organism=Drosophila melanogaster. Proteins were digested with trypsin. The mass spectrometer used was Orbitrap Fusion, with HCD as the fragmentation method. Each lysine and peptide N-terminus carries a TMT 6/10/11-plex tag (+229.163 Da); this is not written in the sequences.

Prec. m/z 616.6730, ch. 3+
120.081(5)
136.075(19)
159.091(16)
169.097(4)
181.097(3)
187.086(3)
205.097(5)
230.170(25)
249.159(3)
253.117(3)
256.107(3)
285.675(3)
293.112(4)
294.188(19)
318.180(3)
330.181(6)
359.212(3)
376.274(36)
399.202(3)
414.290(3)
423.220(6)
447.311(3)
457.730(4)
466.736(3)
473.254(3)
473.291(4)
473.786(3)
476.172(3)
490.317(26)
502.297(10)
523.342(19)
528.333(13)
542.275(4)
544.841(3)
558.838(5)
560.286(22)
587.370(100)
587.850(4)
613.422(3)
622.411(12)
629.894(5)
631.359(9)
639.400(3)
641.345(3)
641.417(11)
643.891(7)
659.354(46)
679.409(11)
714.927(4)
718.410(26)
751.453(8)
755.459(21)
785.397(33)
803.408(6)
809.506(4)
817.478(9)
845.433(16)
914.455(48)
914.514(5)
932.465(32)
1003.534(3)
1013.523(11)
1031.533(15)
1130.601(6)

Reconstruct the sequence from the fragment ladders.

For precursor m/z 616.6730 and charge 3+: neutral mass 1846.997 Da.

y series (read from the C-terminus; start 19.018, water plus a proton):
y1 376.274: +357.256 = K(+229.16)
y2 490.317: +114.043 = N
y3 587.370: +97.053 = P
y4 718.410: +131.040 = M
y5 817.478: +99.068 = V
Taking the last y ion from MH+ leaves 1030.53 = an open gap

b ladder as read from the N-terminus, with a proton (1.007) as the base:
b1 359.212: +358.205 = E with the terminal +229.16
b2 473.254: +114.042 = N
b3 560.286: +87.032 = S
b4 659.354: +99.068 = V
b5 845.433: +186.079 = W
b6 932.465: +87.032 = S
b7 1031.533: +99.068 = V
b8 1130.601: +99.068 = V

Peptide: ENSVWSVVMPNK | calculated mass: 1847.002 Da.

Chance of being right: 0.99
Assigned peaks: {"159.09": "imm(W)", "230.17": "tag ion", "285.68": "y3-17^2+", "294.19": "y3^2+", "330.18": "internal VVM", "359.21": "b1", "376.27": "y1", "473.25": "b2", "473.29": "y2-17", "490.32": "y2", "502.30": "y7^2+", "542.28": "b3-18", "560.29": "b3", "587.37": "y3", "631.36": "a4", "641.35": "b4-18", "659.35": "b4", "718.41": "y4", "817.48": "y5", "845.43": "b5", "914.46": "b6-18", "932.47": "b6", "1003.53": "a7", "1013.52": "b7-18", "1031.53": "b7", "1130.60": "b8"}